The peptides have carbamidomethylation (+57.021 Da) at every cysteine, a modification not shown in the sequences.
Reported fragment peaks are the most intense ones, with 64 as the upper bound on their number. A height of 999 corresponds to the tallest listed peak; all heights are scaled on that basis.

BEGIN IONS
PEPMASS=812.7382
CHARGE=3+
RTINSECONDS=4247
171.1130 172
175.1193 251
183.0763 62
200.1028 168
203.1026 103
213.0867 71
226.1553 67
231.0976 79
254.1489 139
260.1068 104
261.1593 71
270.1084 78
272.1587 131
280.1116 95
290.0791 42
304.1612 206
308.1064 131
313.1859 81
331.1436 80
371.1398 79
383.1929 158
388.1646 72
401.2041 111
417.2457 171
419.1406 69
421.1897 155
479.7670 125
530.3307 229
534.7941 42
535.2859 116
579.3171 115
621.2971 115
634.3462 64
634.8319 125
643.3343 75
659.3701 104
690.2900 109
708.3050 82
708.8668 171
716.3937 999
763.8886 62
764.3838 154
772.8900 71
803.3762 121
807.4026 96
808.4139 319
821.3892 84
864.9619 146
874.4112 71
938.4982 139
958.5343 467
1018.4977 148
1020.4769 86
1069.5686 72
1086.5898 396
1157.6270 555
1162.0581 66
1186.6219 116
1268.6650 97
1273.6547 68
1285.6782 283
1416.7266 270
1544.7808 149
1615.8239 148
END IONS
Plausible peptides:
#1 LGTECFLAQMQAQK[+114.0429]GELLER (prob. 0.99)
Formula: C103H170N30O34S2
Mass error: -0.4 ppm
Protein match: Centromere/kinetochore protein zw10 homolog (Zw10, O54692)
Location: 584-603
Measured neutral mass: 2435.193 Da
Order not fixed by the main ion series: none
Fragment ions:
m/z 716.3937: y6
m/z 1157.6270: y9
m/z 958.5343: y7
m/z 1086.5898: y8
m/z 808.4139: y13^2
m/z 1285.6782: y10
m/z 1416.7266: y11
m/z 175.1193: y1
m/z 530.3307: y4
m/z 304.1612: y2
m/z 171.1130: b2
m/z 708.8668: y11^2
m/z 417.2457: y3
m/z 200.1028: internal AQ
m/z 383.1929: b4-18
m/z 421.1897: internal CFL
m/z 764.3838: y12-17^2
m/z 1544.7808: y12
m/z 1615.8239: y13
m/z 1018.4977: y16^2
m/z 864.9619: y14^2
m/z 254.1489: b3-18
m/z 938.4982: y15^2
m/z 272.1587: b3
m/z 308.1064: internal CF
m/z 634.8319: y10-17^2
m/z 479.7670: y7^2
m/z 803.3762: b7-18
m/z 535.2859: y8-17^2
m/z 579.3171: y9^2
m/z 401.2041: b4
m/z 690.2900: b6-18
m/z 260.1068: internal QM
m/z 659.3701: y5
m/z 203.1026: internal TE-28
m/z 1268.6650: y10-17
m/z 280.1116: internal CF-28
m/z 1020.4769: b9
m/z 821.3892: b7
m/z 708.3050: b6
m/z 313.1859: internal LAQ
m/z 331.1436: internal AQM
m/z 231.0976: internal TE
m/z 643.3343: y10^2
m/z 1069.5686: y8-17
m/z 388.1646: internal QMQ
m/z 213.0867: internal TE-18
m/z 772.8900: y12^2
m/z 261.1593: internal FL
m/z 874.4112: b8-18
m/z 1162.0581: y19^2
m/z 634.3462: y10-18^2
m/z 763.8886: y12-18^2
m/z 290.0791: internal EC
m/z 534.7941: y8-18^2

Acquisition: The sample comes from Mus musculus. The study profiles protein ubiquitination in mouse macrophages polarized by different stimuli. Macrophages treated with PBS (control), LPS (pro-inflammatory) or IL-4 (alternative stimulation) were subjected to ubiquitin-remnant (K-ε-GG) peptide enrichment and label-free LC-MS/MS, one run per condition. Experimental condition: material: macrophages; treatment: vehicle (PBS); extract: K-ε-GG ubiquitin remnant peptide enrichment. Digest: trypsin. These are HCD spectra acquired on Q Exactive.